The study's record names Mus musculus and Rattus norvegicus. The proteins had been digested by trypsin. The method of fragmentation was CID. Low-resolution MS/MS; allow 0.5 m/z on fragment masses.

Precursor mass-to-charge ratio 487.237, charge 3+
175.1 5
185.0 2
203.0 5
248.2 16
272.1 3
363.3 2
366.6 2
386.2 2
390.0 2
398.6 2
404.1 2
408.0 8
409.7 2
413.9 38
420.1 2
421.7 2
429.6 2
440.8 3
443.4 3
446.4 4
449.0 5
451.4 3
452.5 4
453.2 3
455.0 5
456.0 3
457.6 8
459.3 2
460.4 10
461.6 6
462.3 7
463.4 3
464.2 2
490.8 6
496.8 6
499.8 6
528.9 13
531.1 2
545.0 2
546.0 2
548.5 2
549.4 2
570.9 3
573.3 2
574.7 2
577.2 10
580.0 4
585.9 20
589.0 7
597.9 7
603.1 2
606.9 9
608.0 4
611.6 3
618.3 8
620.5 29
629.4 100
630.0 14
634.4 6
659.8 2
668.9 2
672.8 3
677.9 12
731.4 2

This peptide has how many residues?
13 amino acid residues.

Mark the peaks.
175.1 a2 | 203.0 b2 | 248.2 y2 | 404.1 b4 | 462.3 y4 | 463.4 y4 isotope | 528.9 y9^2 | 577.2 y10-18^2 or y10-17^2 | 585.9 y10^2 | 606.9 b11^2 | 618.3 y5 | 620.5 y11-18^2 | 629.4 y11^2 | 731.4 y6

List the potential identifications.
#1 DSSNTHSLK[Formyl]VDTK [0.85]

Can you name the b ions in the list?
b2, b4 and b11.

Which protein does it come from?
Neurexin-3 (Nrxn3, Q6P9K9, Mus musculus), residues 962 to 974 (shared; other genes: 1).

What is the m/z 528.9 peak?
It is y9^2 at m/z 528.9: the last 9 residues (THSLKVDTK), charge 2+.